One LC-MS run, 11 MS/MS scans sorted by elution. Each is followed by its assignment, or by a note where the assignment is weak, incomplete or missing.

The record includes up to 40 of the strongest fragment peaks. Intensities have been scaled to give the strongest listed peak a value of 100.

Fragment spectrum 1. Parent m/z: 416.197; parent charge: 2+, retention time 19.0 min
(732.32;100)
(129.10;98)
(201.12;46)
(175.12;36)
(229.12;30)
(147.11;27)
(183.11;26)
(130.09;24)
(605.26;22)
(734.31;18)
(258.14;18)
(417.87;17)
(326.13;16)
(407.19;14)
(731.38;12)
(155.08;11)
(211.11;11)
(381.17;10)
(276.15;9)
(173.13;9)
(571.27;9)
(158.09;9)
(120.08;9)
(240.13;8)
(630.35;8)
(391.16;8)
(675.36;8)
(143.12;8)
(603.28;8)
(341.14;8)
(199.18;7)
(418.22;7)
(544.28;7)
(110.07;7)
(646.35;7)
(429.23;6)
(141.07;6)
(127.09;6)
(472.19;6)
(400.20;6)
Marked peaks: 129.10 -> y1-H2O, 130.09 -> y1-NH3, 147.11 -> y1, 201.12 -> a2, 211.11 -> b2-H2O, 229.12 -> b2, 258.14 -> y2-H2O, 276.15 -> y2, 326.13 -> int(EVD(-h2o)), 407.19 -> y3, 603.28 -> y5, 732.32 -> y6
Likeliest peptide: VEVD(-h2o)MEK (85%)
Modifications: dehydration on D4
Calculated monoisotopic mass: 830.3844 Da
Order not fixed by the main ion series: V3-D4

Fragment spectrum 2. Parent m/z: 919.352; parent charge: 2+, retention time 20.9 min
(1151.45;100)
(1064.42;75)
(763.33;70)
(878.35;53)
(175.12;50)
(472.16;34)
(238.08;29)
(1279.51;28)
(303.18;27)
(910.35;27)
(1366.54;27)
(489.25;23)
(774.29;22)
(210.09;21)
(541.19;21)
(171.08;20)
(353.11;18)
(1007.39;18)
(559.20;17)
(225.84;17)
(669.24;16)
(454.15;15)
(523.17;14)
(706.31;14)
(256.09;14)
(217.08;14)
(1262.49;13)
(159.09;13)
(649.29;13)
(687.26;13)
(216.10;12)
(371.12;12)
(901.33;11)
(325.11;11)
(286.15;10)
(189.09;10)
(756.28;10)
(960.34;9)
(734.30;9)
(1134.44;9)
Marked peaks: 159.09 -> imm(W), 171.08 -> int(TS-H2O), 175.12 -> y1, 189.09 -> int(TS), 216.10 -> int(SQ), 217.08 -> int(TD), 238.08 -> b3-H2O, 256.09 -> b3, 286.15 -> y2-NH3, 303.18 -> y2, 353.11 -> b4-H2O, 371.12 -> b4, 454.15 -> b5-H2O, 472.16 -> b5, 489.25 -> y3, 541.19 -> b6-H2O, 559.20 -> b6, 649.29 -> y4, 669.24 -> b7-H2O, 687.26 -> b7, 706.31 -> y5, 734.30 -> y13++, 756.28 -> b8-H2O, 763.33 -> y6, 774.29 -> b8, 878.35 -> y7, 910.35 -> prec-H2O++, 1007.39 -> y8, 1064.42 -> y9, 1151.45 -> y10, 1262.49 -> y11-NH3, 1279.51 -> y11, 1366.54 -> y12
Likeliest peptide: D(-h2o)GTDTSQSGEDGGC(cam)WQR (45%); alternatively DGT(-h2o)DTSQSGEDGGC(cam)WQR (40%)
Same sequence; the site is what is uncertain.
Protein's organism: Homo sapiens

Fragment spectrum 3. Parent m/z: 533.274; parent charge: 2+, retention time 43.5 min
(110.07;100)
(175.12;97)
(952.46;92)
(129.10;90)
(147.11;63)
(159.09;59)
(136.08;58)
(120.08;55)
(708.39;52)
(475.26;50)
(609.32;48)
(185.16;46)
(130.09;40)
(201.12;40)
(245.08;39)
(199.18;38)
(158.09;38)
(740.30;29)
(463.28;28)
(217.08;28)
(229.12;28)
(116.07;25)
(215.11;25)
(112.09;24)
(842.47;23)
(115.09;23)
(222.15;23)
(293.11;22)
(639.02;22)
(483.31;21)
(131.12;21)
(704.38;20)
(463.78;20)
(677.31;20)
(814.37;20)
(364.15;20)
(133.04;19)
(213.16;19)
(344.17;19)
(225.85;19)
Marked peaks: 129.10 -> y1-H2O, 130.09 -> y1-NH3, 136.08 -> imm(Y), 147.11 -> y1, 201.12 -> a2, 229.12 -> b2, 364.15 -> int(YEA), 609.32 -> y5, 708.39 -> y6, 952.46 -> y8
Likeliest peptide: LN(deam)EVYEAVK (99%)
Modifications: deamidation on N2
Calculated monoisotopic mass: 1064.5390 Da
Protein's organism: Homo sapiens
Order not fixed by the main ion series: Y5-V8

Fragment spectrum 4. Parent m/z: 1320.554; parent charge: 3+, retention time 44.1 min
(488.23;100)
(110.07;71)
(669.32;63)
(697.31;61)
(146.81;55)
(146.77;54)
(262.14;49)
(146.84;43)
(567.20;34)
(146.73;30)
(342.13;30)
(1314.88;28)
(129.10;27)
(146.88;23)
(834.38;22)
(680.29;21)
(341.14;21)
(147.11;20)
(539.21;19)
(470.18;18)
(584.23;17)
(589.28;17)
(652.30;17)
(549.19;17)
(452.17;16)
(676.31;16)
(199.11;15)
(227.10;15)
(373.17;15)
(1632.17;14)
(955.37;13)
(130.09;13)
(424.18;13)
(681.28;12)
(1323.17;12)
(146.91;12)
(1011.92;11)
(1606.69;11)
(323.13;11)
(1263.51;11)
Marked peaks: 110.07 -> imm(H), 129.10 -> y1-H2O, 130.09 -> y1-NH3, 147.11 -> y1, 199.11 -> int(TP), 227.10 -> b2-NH3, 262.14 -> y2, 323.13 -> b3-H2O, 341.14 -> b3, 342.13 -> int(PED), 373.17 -> y3-H2O, 452.17 -> b4-H2O, 488.23 -> y4, 567.20 -> b5-NH3, 584.23 -> b5, 589.28 -> y5, 669.32 -> a6, 676.31 -> y6, 680.29 -> b6-NH3, 697.31 -> b6, 834.38 -> y8, 1011.92 -> b17++, 1263.51 -> y12, 1314.88 -> prec-NH3+++, 1606.69 -> y15, 1632.17 -> y29++
Likeliest peptide: KDD(-h2o)ENIPMETEETHLEETTESQQNGEEGTSTPEDK (20%); alternatively KD(-h2o)DENIPMETEETHLEETTESQQNGEEGTSTPEDK (10%)
Same sequence; the site is what is uncertain.

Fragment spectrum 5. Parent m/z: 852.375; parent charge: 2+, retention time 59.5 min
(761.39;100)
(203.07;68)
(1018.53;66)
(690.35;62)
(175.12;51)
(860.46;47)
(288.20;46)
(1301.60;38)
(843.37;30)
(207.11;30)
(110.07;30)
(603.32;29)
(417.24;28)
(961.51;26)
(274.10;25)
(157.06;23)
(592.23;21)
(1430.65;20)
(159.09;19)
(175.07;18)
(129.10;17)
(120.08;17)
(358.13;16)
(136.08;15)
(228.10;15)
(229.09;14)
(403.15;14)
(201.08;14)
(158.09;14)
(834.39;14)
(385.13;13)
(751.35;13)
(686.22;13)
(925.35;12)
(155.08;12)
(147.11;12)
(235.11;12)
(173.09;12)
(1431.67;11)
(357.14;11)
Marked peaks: 158.09 -> y1-NH3, 159.09 -> imm(W), 173.09 -> int(AE-CO), 175.07 -> a2, 175.12 -> y1, 201.08 -> int(AE), 203.07 -> b2, 274.10 -> b3, 288.20 -> y2, 385.13 -> b4-H2O, 403.15 -> b4, 417.24 -> y3, 603.32 -> y4, 690.35 -> y5, 751.35 -> y14++, 761.39 -> y6, 843.37 -> prec-H2O++, 860.46 -> y7, 925.35 -> b10-H2O, 961.51 -> y8, 1018.53 -> y9, 1301.60 -> y12, 1430.65 -> y13
Likeliest peptide: SDAED(-h2o)GEGTVASWELR (60%); alternatively SDAEDGE(-h2o)GTVASWELR (25%)
Same sequence; the site is what is uncertain.
Protein's organism: Homo sapiens

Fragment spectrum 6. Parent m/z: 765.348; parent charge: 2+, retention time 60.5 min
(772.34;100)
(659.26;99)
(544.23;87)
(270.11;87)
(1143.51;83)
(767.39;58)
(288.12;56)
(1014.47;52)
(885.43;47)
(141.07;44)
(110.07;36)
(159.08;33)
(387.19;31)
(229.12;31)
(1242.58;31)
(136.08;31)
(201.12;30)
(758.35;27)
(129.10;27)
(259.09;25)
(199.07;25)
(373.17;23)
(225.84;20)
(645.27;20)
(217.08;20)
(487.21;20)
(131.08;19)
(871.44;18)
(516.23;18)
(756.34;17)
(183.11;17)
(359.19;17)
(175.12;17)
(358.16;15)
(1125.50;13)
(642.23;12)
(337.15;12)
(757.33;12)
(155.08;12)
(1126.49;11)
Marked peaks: 129.10 -> y1-H2O, 131.08 -> a2, 141.07 -> b2-H2O, 159.08 -> b2, 199.07 -> int(SE-H2O), 201.12 -> int(EV-CO), 217.08 -> int(SE), 229.12 -> int(EV), 259.09 -> int(EE), 270.11 -> b3-H2O, 288.12 -> b3, 358.16 -> int(EVE), 359.19 -> a4, 373.17 -> y3, 387.19 -> b4, 487.21 -> y4, 516.23 -> b5, 544.23 -> y5, 642.23 -> y6-NH3, 645.27 -> b6, 659.26 -> y6, 756.34 -> prec-H2O++, 758.35 -> b7, 772.34 -> y7, 871.44 -> b8, 885.43 -> y8, 1014.47 -> y9, 1125.50 -> y10-H2O, 1126.49 -> y10-NH3, 1143.51 -> y10, 1242.58 -> y11
Likeliest peptide: ASEVEEILDGND(-h2o)EK (65%); alternatively ASEVEEILDGNDE(-h2o)K (25%)
Same sequence; the site is what is uncertain.
Protein's organism: Homo sapiens

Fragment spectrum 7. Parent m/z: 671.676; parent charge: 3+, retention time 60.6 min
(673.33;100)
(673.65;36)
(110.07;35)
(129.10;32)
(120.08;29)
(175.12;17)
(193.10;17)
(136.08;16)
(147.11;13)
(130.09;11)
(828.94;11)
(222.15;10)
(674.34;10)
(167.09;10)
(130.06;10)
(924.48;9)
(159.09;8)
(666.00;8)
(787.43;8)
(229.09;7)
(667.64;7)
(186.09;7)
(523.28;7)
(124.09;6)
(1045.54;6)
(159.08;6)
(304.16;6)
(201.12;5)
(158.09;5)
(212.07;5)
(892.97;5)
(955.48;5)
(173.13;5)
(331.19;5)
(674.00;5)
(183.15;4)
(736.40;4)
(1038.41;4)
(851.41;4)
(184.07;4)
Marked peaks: 110.07 -> imm(H), 120.08 -> imm(F), 129.10 -> y1-H2O, 130.09 -> y1-NH3, 136.08 -> imm(Y), 147.11 -> y1, 212.07 -> b2-NH3, 229.09 -> b2, 331.19 -> y3, 523.28 -> y8++, 666.00 -> prec-NH3+++, 736.40 -> y12++, 828.94 -> y14++, 892.97 -> y15++, 1045.54 -> y8
Likeliest peptide: NNQGQLIAEPFYH(cam)LPSK (35%)

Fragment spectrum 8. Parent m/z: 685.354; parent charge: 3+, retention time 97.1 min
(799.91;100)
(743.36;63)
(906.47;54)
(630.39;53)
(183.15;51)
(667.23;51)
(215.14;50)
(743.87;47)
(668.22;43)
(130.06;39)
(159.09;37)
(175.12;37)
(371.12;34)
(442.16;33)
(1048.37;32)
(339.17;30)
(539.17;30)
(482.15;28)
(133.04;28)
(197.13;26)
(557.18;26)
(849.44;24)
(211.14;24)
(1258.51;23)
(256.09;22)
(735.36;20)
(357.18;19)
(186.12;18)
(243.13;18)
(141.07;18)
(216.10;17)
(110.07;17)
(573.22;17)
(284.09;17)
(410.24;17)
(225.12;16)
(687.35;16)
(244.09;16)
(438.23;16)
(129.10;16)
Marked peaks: 133.04 -> imm(C(cam)), 175.12 -> y1, 215.14 -> a2, 225.12 -> b2-H2O, 243.13 -> b2, 339.17 -> b3-H2O, 357.18 -> b3, 438.23 -> b4-H2O, 630.39 -> y6, 799.91 -> y14++, 849.44 -> y15++, 906.47 -> y16++
Likeliest peptide: ELNVITETQC(cam)TLGLTALR with a sodium ion in place of a proton (+21.982 Da) (unlocalised) (40%)

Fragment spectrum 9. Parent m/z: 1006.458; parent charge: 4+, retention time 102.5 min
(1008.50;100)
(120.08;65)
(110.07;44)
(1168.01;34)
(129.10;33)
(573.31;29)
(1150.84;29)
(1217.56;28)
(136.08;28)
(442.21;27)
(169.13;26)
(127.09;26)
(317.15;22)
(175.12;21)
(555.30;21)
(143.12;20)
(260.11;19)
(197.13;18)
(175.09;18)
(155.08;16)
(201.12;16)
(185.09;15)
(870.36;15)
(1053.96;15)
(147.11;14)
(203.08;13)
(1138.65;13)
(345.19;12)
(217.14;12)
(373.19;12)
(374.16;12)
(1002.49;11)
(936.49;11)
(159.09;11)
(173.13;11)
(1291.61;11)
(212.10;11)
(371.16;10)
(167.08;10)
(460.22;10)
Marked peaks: 120.08 -> imm(F), 175.09 -> a2, 203.08 -> b2, 212.10 -> int(GPG), 260.11 -> b3, 317.15 -> y4, 345.19 -> a4, 373.19 -> b4, 374.16 -> y5, 442.21 -> b5-H2O, 460.22 -> b5, 555.30 -> b6-H2O, 573.31 -> b6, 1053.96 -> y20++, 1168.01 -> y22++, 1217.56 -> y23++
Likeliest peptide: AMGISIPSPVMENNFVDLTEDTEEPKKTDVAEC(cam)GPGGS via the M+1 peak (65%); alternatively AMGISIPSPVMEN(deam)NFVDLTEDTEEPKKTDVAEC(cam)GPGGS (10%); alternatively AMGISIPSPVMENN(deam)FVDLTEDTEEPKKTDVAEC(cam)GPGGS (10%)
Protein's organism: Homo sapiens

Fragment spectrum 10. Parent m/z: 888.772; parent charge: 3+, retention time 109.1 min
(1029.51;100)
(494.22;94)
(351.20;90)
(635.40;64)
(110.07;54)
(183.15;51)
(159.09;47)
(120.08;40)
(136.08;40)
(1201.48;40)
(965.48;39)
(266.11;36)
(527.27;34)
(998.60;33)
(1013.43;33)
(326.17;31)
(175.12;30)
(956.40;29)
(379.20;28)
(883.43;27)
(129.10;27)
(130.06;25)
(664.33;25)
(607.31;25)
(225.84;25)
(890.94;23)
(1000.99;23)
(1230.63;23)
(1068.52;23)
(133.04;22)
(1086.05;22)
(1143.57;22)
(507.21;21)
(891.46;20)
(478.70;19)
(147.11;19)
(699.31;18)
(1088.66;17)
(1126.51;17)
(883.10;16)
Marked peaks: 129.10 -> y1-H2O, 133.04 -> imm(C(cam)), 147.11 -> y1, 159.09 -> imm(W), 266.11 -> b3, 326.17 -> int(PID), 351.20 -> a4, 379.20 -> b4, 494.22 -> b5, 607.31 -> b6, 664.33 -> b7, 883.10 -> prec-NH3+++, 965.48 -> y16++, 998.60 -> y9, 1000.99 -> y17++, 1029.51 -> y18++, 1086.05 -> y19++, 1143.57 -> y20++
Likeliest peptide: (pyro)-EGPIDLGAC(cam)NQDDWISAVRPVIEK (40%)

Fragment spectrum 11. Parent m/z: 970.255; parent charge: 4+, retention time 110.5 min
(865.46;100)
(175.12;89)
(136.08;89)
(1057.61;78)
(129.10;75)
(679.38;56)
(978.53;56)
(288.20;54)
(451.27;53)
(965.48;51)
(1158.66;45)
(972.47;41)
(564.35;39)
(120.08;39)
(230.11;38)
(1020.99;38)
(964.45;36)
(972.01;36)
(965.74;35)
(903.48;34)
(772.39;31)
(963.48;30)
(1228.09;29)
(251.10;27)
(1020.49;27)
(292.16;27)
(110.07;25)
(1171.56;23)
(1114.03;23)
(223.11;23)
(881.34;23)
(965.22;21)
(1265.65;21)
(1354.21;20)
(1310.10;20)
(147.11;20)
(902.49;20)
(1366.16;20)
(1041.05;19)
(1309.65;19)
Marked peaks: 110.07 -> imm(H), 120.08 -> imm(F), 129.10 -> y1-H2O, 147.11 -> y1, 230.11 -> b2, 965.48 -> prec-NH3++++, 1020.49 -> b9-H2O, 1041.05 -> y18++
Likeliest peptide: TQM(ox)NSFLLSTASQQEIATLDNKIHETIETINQLK via the M+2 peak (40%)

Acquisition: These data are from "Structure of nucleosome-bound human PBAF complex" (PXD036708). Derived from Homo sapiens. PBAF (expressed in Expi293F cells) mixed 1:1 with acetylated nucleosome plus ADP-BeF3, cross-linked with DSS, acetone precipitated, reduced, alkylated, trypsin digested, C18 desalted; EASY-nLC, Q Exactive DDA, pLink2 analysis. Sample details: strain: Expi293F; material: purified recombinant PBAF complex bound to acetylated nucleosome; treatment: DSS cross-linking with ADP-BeF3. The sample was digested using trypsin. Recorded with HCD fragmentation (instrument: Q Exactive).